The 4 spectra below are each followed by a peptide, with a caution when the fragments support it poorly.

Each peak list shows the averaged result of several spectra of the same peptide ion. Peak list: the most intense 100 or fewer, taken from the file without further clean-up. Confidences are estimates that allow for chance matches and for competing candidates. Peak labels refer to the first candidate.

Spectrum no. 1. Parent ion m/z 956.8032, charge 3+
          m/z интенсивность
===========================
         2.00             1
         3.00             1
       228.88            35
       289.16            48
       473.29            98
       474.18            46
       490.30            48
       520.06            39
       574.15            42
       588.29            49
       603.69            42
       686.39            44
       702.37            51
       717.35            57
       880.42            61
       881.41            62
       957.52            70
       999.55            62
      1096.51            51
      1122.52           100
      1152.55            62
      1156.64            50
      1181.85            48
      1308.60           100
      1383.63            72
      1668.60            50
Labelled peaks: y9 1122.52 | y10 1308.60 | y4 473.29 | y7 13C 881.41 | y7 880.42 | y6 717.35 | b6 702.37 | b4 490.30 | y2 289.16
Match: KFITPDNVQN[+0.9840]GVVFWNQYEDALNR 80%; or KFITPDN[+0.9840]VQNGVVFWNQYEDALNR 10%

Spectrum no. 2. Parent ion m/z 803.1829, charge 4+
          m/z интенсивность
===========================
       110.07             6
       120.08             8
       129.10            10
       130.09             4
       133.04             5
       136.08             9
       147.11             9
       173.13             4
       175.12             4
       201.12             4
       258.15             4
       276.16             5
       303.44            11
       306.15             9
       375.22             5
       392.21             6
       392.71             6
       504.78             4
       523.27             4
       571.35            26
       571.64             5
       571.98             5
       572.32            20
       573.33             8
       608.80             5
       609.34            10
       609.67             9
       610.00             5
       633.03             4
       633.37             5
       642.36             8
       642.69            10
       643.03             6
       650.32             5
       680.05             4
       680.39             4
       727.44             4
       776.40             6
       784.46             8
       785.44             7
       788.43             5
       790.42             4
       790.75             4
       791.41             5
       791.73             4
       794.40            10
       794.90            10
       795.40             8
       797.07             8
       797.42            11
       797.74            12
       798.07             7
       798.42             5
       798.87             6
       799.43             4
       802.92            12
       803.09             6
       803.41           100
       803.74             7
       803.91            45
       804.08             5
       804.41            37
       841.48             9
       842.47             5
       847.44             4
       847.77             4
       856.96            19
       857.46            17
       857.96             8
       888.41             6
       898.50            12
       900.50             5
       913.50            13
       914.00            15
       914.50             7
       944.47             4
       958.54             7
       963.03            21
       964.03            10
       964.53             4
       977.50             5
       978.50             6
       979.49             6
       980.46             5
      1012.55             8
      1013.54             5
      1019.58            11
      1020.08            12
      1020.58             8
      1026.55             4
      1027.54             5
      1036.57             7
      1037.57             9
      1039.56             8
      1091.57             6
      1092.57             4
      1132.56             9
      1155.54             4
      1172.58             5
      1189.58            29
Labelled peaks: y5 571.35 | b17++ 963.03 | b15++ 856.96 | b15++ 13C 857.46 | b16++ 13C 914.00 | b16++ 913.50 | y10 898.50 | b18++ 13C 1020.08 | b18++ 1019.58 | b17+++ 13C 642.69 | y1-H2O 129.10 | b16+++ 609.34 | y9 841.48 | b16+++ 13C 609.67 | y1 147.11 | b17+++ 642.36 | y11 1012.55 | b18++ 13C2 1020.58 | y8 784.46 | b15++ 13C2 857.96 | b16++ 13C2 914.50 | y19++ 979.49 | imm(H) 110.07 | b17+++ 13C2 643.03 | y12 1172.58 | y11 13C 1013.54 | b15+++ 13C 571.98 | b14++ 788.43 | b15+++ 571.64 | imm(C(cam)) 133.04 | y2 276.16 | y3 375.22 | y20-NH3++ 1027.54 | b16+++ 13C2 610.00 | b21+++ 790.42 | y7 727.44 | b9-H2O++ 504.78 | b21+++ 13C 790.75 | y2-H2O 258.15 | b18+++ 680.05 | b24+++ 13C 847.77 | y1-NH3 130.09 | y12-NH3 1155.54 | b18+++ 13C 680.39 | b24+++ 847.44 | b9 1026.55
Match: IVERDAIQTLIAHDHLVIC[+57.0215]NGGGGVPVVEK 99%
Modified residues: carbamidomethylation on C19; Chemical formula: C140H233N41O43S; Monoisotopic mass: 3208.7027 Da

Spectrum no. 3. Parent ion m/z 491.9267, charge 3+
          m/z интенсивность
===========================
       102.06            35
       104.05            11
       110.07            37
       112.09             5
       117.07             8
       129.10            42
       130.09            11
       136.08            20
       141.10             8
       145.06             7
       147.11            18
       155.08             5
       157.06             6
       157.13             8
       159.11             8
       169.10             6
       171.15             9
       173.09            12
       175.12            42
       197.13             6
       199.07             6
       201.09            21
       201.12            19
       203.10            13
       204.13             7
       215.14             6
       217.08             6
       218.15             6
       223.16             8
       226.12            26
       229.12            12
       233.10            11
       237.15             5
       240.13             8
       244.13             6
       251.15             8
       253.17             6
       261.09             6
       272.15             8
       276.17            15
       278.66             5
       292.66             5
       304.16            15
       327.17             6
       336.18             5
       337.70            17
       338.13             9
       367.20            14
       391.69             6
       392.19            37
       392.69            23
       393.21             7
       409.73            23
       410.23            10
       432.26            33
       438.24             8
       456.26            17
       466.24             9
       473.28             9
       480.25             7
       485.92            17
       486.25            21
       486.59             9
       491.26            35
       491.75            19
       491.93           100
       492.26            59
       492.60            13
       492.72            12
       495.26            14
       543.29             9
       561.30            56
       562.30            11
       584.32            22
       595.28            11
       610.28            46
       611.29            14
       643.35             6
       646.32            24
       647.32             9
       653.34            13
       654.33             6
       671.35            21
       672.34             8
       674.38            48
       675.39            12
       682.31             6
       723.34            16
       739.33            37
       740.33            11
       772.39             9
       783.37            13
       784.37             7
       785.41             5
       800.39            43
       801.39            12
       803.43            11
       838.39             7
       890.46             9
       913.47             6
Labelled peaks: p+++ 491.93 | p+++ 13C 492.26 | y4 561.30 | y5 674.38 | b7 800.39 | y1 175.12 | imm(E) 102.06 | y3 432.26 | b5 584.32 | b6 671.35 | p-NH3+++ 486.25 | y5++ 337.70 | b4 456.26 | p-H2O+++ 485.92 | y2 304.16 | p+++ 13C2 492.60 | b7-NH3 783.37 | b6-H2O 653.34 | b7 13C 801.39 | y5 13C 675.39 | y6 803.43 | y4 13C 562.30 | y4-H2O 543.29 | p-NH3+++ 13C 486.59 | y7 890.46 | a7 772.39 | b6 13C 672.34 | y4-H2O++ 272.15 | b7-NH3 13C 784.37 | y6-H2O++ 393.21 | b8 913.47 | b2-NH3 253.17 | b7-H2O++ 391.69 | a6 643.35 | b6-H2O++ 327.17 | internal SE-H2O 199.07 | internal SE 217.08 | b5++ 292.66 | imm(R-NH3) 112.09 | y6-H2O 785.41 | b6++ 336.18
Match: IRGEQSELEKER 99%
Modified residues: none; Chemical formula: C60H104N20O23; Monoisotopic mass: 1472.7583 Da

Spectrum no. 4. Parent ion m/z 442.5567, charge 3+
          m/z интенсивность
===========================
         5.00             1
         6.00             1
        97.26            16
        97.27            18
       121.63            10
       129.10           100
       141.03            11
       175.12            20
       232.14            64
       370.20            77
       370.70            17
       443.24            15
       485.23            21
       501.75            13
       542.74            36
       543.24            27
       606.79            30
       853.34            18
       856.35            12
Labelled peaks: y6++ 370.20 | y2 232.14 | y9++ 542.74 | y10++ 606.79 | y9++ 13C 543.24 | y8++ 485.23 | y1 175.12 | y6++ 13C 370.70
Match: IKDDDVRHDGR 99%
Modified residues: none; Chemical formula: C53H88N20O20; Monoisotopic mass: 1324.6484 Da

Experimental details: The analysed material came from Escherichia coli. Frag. method: HCD.